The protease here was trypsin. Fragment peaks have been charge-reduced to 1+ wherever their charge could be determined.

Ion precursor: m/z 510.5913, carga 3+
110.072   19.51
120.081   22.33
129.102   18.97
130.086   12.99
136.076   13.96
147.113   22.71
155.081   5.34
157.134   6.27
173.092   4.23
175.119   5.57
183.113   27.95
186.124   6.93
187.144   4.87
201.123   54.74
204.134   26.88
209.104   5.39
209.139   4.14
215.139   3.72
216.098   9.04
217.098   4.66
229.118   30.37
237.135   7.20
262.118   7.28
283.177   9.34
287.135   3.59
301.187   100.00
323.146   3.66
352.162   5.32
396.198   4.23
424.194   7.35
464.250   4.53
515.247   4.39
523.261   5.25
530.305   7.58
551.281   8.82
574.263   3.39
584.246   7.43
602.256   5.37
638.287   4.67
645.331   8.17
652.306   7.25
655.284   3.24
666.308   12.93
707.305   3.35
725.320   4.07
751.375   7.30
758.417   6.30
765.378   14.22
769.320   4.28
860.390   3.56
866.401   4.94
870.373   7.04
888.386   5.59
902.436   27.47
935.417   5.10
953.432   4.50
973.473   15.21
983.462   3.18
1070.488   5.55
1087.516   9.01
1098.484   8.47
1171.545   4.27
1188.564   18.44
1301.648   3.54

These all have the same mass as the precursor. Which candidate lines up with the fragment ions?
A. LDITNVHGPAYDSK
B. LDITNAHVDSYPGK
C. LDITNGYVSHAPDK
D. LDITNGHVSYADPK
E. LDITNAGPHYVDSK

Best fit: B

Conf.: 99%
Ions assigned:
110.072,immonium H
129.102,y1-H2O
130.086,y1-NH3
136.076,immonium Y
147.113,y1
155.081,int PG
186.124,y2-H2O
187.144,int IT-CO
201.123,a2
204.134,y2
209.104,int AH
209.139,int HV-CO
215.139,int IT
216.098,int TN
229.118,b2
237.135,int HV
283.177,y3-H2O
287.135,int TNA
301.187,y3
323.146,int NAH
352.162,int HVD
424.194,int TNAH
464.250,y4
551.281,y5
666.308,y6
765.378,precursor²⁺
902.436,y8
973.473,y9
1070.488,y10-NH3
1087.516,y10
1171.545,y11-NH3
1188.564,y11
1301.648,y12